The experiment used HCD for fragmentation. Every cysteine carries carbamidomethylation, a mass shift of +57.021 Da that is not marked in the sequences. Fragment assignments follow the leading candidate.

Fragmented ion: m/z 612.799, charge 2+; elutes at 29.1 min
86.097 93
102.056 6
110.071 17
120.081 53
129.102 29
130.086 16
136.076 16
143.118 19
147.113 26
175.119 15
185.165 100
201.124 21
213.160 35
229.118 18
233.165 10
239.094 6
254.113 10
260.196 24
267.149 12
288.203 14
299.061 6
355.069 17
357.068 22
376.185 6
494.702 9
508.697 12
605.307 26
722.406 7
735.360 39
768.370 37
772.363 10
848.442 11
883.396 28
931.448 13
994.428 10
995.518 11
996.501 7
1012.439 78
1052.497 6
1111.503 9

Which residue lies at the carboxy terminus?
R, that is, arginine.

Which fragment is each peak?
86.10 -> immonium L/I, 102.06 -> immonium E, 136.08 -> immonium Y, 175.12 -> y1, 185.17 -> a2, 201.12 -> internal VE-CO, 213.16 -> b2, 229.12 -> internal VE, 288.20 -> y2, 605.31 -> y5, 768.37 -> y6, 883.40 -> y7, 994.43 -> y8-H2O, 1012.44 -> y8, 1111.50 -> y9

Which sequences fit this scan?
LVEDYGMELR
Match confidence: near certain

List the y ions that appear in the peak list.
y1, y2, y5, y6, y7, y8 and y9.

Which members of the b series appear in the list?
b2.

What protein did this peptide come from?
26S proteasome non-ATPase regulatory subunit 12 (PSMD12, O00232), residues 320 to 329.